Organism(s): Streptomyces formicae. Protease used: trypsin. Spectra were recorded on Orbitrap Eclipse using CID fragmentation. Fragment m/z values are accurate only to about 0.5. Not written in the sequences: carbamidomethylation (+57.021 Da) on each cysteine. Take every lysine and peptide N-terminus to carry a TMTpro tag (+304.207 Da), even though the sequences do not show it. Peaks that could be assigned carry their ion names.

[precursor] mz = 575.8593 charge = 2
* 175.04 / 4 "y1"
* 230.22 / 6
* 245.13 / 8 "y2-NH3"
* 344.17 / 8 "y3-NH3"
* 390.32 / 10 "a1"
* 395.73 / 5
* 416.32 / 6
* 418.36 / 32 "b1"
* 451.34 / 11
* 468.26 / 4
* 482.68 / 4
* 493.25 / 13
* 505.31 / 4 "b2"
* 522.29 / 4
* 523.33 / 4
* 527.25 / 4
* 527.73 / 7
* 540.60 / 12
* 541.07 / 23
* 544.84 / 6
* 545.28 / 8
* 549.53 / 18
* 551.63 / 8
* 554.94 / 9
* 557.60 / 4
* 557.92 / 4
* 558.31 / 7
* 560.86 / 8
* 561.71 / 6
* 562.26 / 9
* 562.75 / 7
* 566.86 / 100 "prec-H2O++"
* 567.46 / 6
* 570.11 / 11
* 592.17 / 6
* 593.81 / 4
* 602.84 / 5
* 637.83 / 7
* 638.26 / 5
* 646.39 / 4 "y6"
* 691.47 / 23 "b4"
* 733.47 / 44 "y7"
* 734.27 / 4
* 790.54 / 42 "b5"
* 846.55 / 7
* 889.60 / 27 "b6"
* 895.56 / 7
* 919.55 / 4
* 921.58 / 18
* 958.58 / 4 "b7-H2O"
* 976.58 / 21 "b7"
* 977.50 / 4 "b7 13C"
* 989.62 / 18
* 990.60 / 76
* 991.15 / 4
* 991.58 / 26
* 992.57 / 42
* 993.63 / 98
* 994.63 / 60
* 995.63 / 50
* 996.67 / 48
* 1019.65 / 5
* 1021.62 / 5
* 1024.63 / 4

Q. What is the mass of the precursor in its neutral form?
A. 1149.704 Da; that is (m/z − 1.00728) times 2.

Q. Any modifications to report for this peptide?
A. No modification to report.

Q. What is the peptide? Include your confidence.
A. ISSVVVSR, secure

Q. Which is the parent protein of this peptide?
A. Phosphodiesterase (J4032_09410, A0ABY3WGM4), residues 99 to 106; number of other genes with the same peptide: 1.

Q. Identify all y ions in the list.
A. y1, y6 and y7.

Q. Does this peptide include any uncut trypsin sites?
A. No, none.